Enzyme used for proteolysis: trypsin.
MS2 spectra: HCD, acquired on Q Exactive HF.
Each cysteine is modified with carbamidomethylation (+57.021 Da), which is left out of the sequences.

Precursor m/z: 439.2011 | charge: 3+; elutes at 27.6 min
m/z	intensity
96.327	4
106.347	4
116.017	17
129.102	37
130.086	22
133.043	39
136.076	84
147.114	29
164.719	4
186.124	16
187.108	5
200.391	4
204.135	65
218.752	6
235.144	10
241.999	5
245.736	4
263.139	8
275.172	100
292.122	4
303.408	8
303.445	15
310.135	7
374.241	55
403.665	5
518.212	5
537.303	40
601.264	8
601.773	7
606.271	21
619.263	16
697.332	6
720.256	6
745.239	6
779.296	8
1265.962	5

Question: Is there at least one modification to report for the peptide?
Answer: No reportable modification.

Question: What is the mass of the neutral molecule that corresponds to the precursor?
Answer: The calculation (m/z − 1.00728) × 3 returns 1314.581 Da.

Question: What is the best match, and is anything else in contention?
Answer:
1) NSRCTCYVAGK	99%

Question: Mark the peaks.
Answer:
y(1)-H2O	129.102
y(1)-NH3	130.086
imm. C(cam)	133.043
imm. Y	136.076
y(1)	147.114
y(2)-H2O	186.124
y(2)-NH3	187.108
y(2)	204.135
internal-YV-CO	235.144
internal-YV	263.139
y(3)	275.172
b(5) 2+	310.135
y(4)	374.241
b(4)	518.212
y(5)	537.303
b(5)	619.263
y(6)	697.332
b(6)	779.296

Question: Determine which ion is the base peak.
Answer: m/z 275.172 corresponds to y(3), i.e. the last 3 residues (AGK), charge 1+.

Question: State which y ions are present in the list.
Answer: y1, y2, y3, y4, y5 and y6.